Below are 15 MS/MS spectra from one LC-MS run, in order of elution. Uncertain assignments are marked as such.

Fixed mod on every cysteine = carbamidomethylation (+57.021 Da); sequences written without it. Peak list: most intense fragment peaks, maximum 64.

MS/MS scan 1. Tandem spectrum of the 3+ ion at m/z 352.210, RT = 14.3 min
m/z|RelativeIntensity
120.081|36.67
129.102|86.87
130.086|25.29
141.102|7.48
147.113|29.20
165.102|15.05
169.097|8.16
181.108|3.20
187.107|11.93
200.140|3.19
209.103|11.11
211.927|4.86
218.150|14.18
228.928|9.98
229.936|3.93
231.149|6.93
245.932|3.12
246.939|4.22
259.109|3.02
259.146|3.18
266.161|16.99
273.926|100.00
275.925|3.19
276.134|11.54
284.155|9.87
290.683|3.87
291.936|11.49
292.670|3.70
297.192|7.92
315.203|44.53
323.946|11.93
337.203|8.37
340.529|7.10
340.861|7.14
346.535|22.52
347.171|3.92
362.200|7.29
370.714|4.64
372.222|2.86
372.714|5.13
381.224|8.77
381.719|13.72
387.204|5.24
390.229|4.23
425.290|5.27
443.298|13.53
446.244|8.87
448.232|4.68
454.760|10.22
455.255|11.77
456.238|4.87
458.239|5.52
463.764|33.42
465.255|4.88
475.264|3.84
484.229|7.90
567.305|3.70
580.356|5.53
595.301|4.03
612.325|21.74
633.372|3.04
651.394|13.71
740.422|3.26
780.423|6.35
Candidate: KFQAHKPAK
Assignment confidence: secure, 99%
Elemental formula: C49H79N15O11; Precursor neutral mass: 1053.608 Da
Fragment ions:
mz,ion
147.113,y1
218.150,y2
315.203,y3
443.298,y4
580.356,y5
290.683,y5^2
651.394,y6
390.229,y7^2
463.764,y8^2
475.264,b4
612.325,b5
740.422,b6
370.714,b6^2
454.760,b8^2
129.102,y1-H2O
130.086,y1-NH3
200.140,y2-H2O
297.192,y3-H2O
425.290,y4-H2O
381.719,y7-NH3^2
455.255,y8-NH3^2
259.146,b2-NH3
387.204,b3-NH3
458.239,b4-NH3
595.301,b5-NH3
362.200,b6-NH3^2
446.244,b8-NH3^2
346.535,parent-NH3^3
141.102,int. PA-CO
169.097,int. PA
181.108,int. AH-CO
209.103,int. AH
266.161,int. HK
276.134,int. FQ
347.171,int. FQA
465.255,int. QAHK
484.229,int. FQAH
120.081,imm(F)

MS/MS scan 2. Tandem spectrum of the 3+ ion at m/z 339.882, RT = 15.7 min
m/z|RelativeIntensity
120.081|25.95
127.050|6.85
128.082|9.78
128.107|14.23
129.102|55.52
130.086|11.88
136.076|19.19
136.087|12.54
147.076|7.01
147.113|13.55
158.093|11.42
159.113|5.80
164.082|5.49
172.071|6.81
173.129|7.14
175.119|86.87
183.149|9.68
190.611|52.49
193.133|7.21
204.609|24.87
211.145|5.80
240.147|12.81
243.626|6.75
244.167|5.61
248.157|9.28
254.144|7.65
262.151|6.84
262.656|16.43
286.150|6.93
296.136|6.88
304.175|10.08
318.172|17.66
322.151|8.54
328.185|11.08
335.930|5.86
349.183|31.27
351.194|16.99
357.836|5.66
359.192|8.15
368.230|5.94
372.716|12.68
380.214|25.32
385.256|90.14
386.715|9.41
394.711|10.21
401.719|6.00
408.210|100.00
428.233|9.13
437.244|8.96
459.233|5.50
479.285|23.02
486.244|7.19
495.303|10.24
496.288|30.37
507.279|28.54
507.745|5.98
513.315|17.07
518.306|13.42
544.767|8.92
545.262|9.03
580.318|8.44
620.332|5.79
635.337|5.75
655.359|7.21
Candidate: unassigned
Precursor neutral mass: 1016.624 Da
A peptide near this m/z would explain some peaks: GRGHVQPIR/3 at m/z 340.53, with y1 175.119, y3 385.256, b4 408.210, b5 507.279, y4 513.315, b6 635.337

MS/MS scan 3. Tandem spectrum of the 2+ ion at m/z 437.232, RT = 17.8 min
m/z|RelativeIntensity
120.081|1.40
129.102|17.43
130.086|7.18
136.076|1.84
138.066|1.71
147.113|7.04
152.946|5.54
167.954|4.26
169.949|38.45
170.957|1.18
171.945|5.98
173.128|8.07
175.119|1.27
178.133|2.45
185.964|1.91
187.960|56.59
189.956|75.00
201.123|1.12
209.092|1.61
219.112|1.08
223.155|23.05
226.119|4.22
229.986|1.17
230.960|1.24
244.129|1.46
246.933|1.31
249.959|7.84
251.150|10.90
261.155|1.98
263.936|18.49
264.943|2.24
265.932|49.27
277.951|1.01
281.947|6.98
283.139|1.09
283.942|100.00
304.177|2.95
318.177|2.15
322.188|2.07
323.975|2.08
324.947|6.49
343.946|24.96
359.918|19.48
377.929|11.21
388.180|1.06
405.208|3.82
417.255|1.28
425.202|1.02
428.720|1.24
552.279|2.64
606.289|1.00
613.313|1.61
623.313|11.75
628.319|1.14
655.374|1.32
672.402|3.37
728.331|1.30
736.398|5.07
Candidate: HIAFSGNK
Assignment confidence: secure, 99%
Elemental formula: C39H60N12O11; Precursor neutral mass: 872.449 Da
Fragment ions:
mz,ion
147.113,y1
261.155,y2
318.177,y3
405.208,y4
552.279,y5
623.313,y6
736.398,y7
251.150,b2
322.188,b3
613.313,b6
129.102,y1-H2O
130.086,y1-NH3
244.129,y2-NH3
388.180,y4-NH3
606.289,y6-NH3
304.177,b3-H2O
223.155,a2
428.720,parent-NH3^2
120.081,imm(F)

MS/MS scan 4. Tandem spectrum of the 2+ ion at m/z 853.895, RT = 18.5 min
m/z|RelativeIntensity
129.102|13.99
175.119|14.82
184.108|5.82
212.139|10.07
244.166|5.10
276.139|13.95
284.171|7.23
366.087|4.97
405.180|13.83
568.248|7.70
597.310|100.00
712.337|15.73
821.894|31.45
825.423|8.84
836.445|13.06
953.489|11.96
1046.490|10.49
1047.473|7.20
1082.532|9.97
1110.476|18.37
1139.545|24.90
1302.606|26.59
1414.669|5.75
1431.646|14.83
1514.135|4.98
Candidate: M[Oxidation]KEYGEQIDPSTHR
Assignment confidence: secure, 99%
Elemental formula: C71H111N21O26S; Precursor neutral mass: 1705.775 Da
Fragment ions:
mz,ion
175.119,y1
597.310,y5
712.337,y6
825.423,y7
953.489,y8
1082.532,y9
1139.545,y10
1302.606,y11
1431.646,y12
276.139,b2
405.180,b3
568.248,b4
1110.476,b9
212.139,b2-CH4SO
821.894,parent-CH4SO^2

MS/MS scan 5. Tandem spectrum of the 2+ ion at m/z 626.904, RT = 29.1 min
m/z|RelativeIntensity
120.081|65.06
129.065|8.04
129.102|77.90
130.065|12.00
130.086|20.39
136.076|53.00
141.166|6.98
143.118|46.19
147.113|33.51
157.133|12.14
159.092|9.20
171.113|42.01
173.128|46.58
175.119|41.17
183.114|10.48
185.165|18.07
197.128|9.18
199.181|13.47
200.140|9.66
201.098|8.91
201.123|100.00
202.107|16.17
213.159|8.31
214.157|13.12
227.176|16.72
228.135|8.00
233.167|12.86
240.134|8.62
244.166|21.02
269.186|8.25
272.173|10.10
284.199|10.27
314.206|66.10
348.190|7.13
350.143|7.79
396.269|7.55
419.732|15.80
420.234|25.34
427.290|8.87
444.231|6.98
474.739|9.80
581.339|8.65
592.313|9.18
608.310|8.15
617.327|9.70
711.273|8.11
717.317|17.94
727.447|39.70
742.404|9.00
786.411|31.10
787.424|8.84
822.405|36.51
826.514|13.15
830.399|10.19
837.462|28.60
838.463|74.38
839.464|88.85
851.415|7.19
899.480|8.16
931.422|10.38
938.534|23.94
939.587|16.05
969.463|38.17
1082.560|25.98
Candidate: SLLLVPNGALKK
Assignment confidence: probable, 90%
Elemental formula: C58H105N15O15; Precursor neutral mass: 1251.793 Da
Fragment ions:
mz,ion
147.113,y1
727.447,y7
826.514,y8
939.587,y9
201.123,b2
314.206,b3
427.290,b4
129.102,y1-H2O
130.086,y1-NH3
183.114,b2-H2O
173.128,a2
581.339,int. PNGALK

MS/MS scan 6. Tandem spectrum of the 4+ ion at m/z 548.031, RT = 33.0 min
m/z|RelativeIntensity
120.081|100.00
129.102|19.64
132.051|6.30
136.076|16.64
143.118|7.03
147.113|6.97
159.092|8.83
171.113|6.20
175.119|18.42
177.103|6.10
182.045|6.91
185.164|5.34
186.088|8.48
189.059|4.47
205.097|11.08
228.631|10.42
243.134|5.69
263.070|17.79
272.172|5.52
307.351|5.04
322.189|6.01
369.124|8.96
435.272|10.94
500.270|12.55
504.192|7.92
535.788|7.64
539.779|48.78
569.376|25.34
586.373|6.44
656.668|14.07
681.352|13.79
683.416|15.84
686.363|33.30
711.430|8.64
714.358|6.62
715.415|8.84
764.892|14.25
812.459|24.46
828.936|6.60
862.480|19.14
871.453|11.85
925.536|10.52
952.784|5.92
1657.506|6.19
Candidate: FGQAEKTELDAHFENLLAR
Assignment confidence: secure, 99%
Elemental formula: C97H149N27O31; Precursor neutral mass: 2188.095 Da
Fragment ions:
mz,ion
175.119,y1
586.373,y5
715.415,y6
862.480,y7
500.270,y8^2
535.788,y9^2
714.358,y12^2
764.892,y13^2
828.936,y14^2
681.352,y18^3
205.097,b2
177.103,a2
120.081,imm(F)

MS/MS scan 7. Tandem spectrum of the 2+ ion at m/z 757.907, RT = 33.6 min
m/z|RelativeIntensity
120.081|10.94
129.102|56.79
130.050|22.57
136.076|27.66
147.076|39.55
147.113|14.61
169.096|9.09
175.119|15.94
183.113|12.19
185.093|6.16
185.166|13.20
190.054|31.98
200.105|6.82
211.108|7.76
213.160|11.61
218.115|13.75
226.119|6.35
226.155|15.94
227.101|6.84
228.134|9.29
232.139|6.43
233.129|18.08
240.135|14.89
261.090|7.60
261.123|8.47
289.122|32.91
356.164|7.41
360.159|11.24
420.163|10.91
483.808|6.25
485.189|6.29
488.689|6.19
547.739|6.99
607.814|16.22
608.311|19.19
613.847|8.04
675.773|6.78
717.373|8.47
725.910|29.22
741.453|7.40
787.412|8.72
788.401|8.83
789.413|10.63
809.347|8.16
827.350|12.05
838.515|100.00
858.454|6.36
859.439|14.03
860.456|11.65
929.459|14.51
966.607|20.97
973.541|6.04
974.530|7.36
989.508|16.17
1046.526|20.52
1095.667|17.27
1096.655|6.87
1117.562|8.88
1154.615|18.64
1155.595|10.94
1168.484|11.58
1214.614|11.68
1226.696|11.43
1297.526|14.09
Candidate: [Acetyl]-M[Oxidation]VMEKPSPLLVGR
Assignment confidence: secure, 99%
Elemental formula: C66H115N17O19S2; Precursor neutral mass: 1513.799 Da
Fragment ions:
mz,ion
175.119,y1
232.139,y2
741.453,y7
838.515,y8
966.607,y9
483.808,y9^2
1226.696,y11
613.847,y11^2
190.054,b1
289.122,b2
420.163,b3
356.164,b3-CH4SO
261.123,a2
725.910,parent-CH4SO^2
360.159,int. VME

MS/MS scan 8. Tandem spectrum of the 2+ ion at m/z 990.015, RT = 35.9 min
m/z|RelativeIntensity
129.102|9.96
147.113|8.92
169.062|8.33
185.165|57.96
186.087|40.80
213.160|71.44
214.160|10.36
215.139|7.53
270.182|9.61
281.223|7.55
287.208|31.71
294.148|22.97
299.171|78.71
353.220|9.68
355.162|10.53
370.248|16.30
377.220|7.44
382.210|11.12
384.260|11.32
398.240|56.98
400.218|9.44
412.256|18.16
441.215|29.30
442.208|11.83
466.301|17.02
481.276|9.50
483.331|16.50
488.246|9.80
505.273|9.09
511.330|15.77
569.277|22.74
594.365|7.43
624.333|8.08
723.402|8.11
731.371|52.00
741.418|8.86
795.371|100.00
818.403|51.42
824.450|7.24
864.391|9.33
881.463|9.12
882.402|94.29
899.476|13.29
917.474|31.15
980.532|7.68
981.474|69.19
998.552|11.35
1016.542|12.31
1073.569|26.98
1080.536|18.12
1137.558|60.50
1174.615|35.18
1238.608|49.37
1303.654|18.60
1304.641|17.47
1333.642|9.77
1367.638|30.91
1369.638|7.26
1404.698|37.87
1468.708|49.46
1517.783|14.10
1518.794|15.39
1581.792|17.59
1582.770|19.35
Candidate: VLGQLTETGVVSPEQFM[Oxidation]K
Assignment confidence: secure, 99%
Elemental formula: C87H143N21O29S; Precursor neutral mass: 1978.015 Da
Fragment ions:
mz,ion
147.113,y1
294.148,y2
441.215,y3
569.277,y4
795.371,y6
882.402,y7
981.474,y8
1080.536,y9
1137.558,y10
1238.608,y11
1367.638,y12
1468.708,y13
1581.792,y14
213.160,b2
270.182,b3
398.240,b4
511.330,b5
741.418,b7
899.476,b9
998.552,b10
129.102,y1-H2O
377.220,y3-CH4SO
731.371,y6-CH4SO
818.403,y7-CH4SO
864.391,y7-H2O
917.474,y8-CH4SO
1016.542,y9-CH4SO
1073.569,y10-CH4SO
1174.615,y11-CH4SO
1303.654,y12-CH4SO
1404.698,y13-CH4SO
1517.783,y14-CH4SO
594.365,b6-H2O
723.402,b7-H2O
824.450,b8-H2O
881.463,b9-H2O
980.532,b10-H2O
185.165,a2
370.248,a4
483.331,a5
186.087,int. GQ
215.139,int. LT
299.171,int. LGQ
355.162,int. PEQ
400.218,int. GQLT
412.256,int. LGQL
1518.794,y14-CH4SO iso1

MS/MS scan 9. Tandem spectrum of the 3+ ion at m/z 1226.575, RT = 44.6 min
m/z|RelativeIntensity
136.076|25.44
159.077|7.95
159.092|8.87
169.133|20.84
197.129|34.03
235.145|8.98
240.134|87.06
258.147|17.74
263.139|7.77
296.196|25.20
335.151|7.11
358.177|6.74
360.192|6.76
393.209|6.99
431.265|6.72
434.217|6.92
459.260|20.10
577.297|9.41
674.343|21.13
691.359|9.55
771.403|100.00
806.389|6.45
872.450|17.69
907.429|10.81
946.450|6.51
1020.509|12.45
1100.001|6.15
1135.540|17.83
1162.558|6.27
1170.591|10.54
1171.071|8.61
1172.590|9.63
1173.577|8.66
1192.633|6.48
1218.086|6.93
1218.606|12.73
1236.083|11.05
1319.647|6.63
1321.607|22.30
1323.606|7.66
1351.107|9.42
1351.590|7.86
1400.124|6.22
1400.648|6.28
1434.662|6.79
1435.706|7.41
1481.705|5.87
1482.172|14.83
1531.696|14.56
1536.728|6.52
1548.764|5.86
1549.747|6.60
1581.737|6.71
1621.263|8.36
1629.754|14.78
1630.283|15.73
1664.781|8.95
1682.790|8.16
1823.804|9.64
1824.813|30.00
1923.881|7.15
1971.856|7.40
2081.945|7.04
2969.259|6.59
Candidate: GTVYPVVYVDDSAILDCQFSEFYHTPPPGFEK
Assignment confidence: probable, 90%
Elemental formula: C171H241N37O52S; Precursor neutral mass: 3676.703 Da
Fragment ions:
mz,ion
577.297,y5
674.343,y6
771.403,y7
872.450,y8
1172.590,y10
1319.647,y11
1682.790,y14
1100.001,y18^2
1400.124,y24^2
159.077,b2
258.147,b3
1664.781,y14-H2O
240.134,b3-H2O
296.196,int. PVV
360.192,int. VYP
459.260,int. VYPV
136.076,imm(Y)

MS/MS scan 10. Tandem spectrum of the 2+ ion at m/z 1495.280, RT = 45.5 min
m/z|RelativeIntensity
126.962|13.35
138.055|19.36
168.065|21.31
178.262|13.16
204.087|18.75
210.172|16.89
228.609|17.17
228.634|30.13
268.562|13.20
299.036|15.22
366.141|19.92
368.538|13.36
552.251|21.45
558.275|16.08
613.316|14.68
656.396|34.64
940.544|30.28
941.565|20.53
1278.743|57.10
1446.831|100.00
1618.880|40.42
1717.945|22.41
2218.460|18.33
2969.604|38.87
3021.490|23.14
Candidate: SALGAMGQWQLEVGDPAPLGAGNLGPELIK
Assignment confidence: uncertain, 60%
Competing matches: something unlisted (uncertain, 40%)
Precursor neutral mass: 2988.545 Da
Fragment ions:
mz,ion
656.396,y6
940.544,y9
1278.743,y13
1446.831,y15
1618.880,y17
1717.945,y18

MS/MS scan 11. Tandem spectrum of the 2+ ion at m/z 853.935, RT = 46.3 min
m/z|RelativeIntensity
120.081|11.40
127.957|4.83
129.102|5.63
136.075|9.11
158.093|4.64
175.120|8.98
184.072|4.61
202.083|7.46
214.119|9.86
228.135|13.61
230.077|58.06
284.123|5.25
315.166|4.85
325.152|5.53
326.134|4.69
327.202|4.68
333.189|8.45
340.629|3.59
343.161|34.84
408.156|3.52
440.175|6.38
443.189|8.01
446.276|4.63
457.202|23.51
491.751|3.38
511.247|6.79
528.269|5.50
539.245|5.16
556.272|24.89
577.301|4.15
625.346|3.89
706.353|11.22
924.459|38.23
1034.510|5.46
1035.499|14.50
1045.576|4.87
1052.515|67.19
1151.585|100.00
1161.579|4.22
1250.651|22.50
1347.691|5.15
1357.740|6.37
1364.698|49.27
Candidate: NDINVVQAFEMLASR
Assignment confidence: probable, 90%
Elemental formula: C73H119N21O24S; Precursor neutral mass: 1705.855 Da
Fragment ions:
mz,ion
175.120,y1
333.189,y3
446.276,y4
706.353,y6
924.459,y8
1052.515,y9
1151.585,y10
1250.651,y11
1364.698,y12
230.077,b2
343.161,b3
457.202,b4
556.272,b5
158.093,y1-NH3
1034.510,y9-H2O
1035.499,y9-NH3
325.152,b3-H2O
326.134,b3-NH3
440.175,b4-NH3
539.245,b5-NH3
202.083,a2
315.166,a3
214.119,int. NV
228.135,int. IN
327.202,int. INV
408.156,int. FEM
120.081,imm(F)

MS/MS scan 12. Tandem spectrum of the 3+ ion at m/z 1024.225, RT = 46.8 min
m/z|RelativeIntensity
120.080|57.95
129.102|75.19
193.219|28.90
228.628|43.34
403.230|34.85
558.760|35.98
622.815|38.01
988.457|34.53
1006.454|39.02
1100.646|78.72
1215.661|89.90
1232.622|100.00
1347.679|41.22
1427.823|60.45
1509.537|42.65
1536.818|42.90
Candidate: KAM[Oxidation]EGTIDGSLINPTVIVDPFQILVAANK
Assignment confidence: uncertain, 60%
Competing matches: something unlisted (uncertain, 40%)
Precursor neutral mass: 3069.653 Da
Fragment ions:
mz,ion
403.230,y4
1100.646,y10
1215.661,y11
1427.823,y13
1006.454,b10
1232.622,b12
129.102,y1-H2O
120.080,imm(F)

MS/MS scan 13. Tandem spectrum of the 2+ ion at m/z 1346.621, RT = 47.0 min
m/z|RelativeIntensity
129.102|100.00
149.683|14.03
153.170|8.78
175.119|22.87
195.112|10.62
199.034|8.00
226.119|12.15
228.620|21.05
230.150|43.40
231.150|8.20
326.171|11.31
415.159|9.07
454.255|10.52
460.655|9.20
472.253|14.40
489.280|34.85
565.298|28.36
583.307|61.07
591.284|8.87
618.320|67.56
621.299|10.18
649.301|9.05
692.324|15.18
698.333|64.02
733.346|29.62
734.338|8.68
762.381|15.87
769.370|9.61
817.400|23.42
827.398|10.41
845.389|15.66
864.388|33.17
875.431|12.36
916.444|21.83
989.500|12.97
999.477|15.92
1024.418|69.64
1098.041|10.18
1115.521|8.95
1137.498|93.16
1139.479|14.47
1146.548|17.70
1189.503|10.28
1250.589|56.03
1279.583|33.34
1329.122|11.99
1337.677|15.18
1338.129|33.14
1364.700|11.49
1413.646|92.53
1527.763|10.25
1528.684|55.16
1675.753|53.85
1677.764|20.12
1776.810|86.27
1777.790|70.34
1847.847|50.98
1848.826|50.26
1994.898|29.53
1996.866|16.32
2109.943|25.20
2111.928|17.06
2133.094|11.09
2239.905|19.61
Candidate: [Gln->pyro-Glu]-QITKEDFATFDYILCMDESNLR
Assignment confidence: secure, 99%
Elemental formula: C118H178N28O40S2; Precursor neutral mass: 2691.227 Da
Fragment ions:
mz,ion
175.119,y1
489.280,y4
618.320,y5
733.346,y6
864.388,y7
1024.418,y8
1137.498,y9
1250.589,y10
1413.646,y11
1528.684,y12
1675.753,y13
1776.810,y14
1847.847,y15
1994.898,y16
2109.943,y17
326.171,b3
583.307,b5
698.333,b6
845.389,b7
916.444,b8
1279.583,b11
472.253,y4-NH3
565.298,b5-H2O
827.398,b7-H2O
999.477,b9-H2O
1146.548,b10-H2O
769.370,b13-H2O^2
230.150,int. TK

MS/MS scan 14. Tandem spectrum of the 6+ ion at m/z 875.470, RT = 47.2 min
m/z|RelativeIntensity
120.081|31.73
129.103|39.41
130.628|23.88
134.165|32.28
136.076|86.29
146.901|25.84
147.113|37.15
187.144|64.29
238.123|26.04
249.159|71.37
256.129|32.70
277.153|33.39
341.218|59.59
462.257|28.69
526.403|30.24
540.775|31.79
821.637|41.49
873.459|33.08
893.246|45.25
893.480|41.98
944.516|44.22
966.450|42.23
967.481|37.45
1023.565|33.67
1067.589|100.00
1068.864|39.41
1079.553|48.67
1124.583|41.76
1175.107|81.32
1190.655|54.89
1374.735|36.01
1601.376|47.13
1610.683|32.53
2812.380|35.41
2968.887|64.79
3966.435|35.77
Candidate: none found
Precursor neutral mass: 5246.776 Da

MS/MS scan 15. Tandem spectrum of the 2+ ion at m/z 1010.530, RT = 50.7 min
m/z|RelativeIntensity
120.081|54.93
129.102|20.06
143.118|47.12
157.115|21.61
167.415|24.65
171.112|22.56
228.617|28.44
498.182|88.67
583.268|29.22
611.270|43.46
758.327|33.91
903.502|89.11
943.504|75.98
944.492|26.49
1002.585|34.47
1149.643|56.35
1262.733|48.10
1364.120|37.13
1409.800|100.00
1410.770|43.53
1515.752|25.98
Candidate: [Acetyl]-PDENIFLFVPNLIGYAR
Assignment confidence: probable, 90%
Elemental formula: C96H142N22O26; Precursor neutral mass: 2019.045 Da
Fragment ions:
mz,ion
903.502,y8
1002.585,y9
1149.643,y10
1262.733,y11
1409.800,y12
498.182,b4
611.270,b5
758.327,b6
143.118,int. IG-CO
171.112,int. IG
120.081,imm(F)

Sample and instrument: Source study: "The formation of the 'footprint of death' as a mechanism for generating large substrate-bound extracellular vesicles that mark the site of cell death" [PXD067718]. The sample comes from Homo sapiens. Cleavage enzyme: trypsin. Recorded with HCD fragmentation (instrument: Orbitrap Eclipse).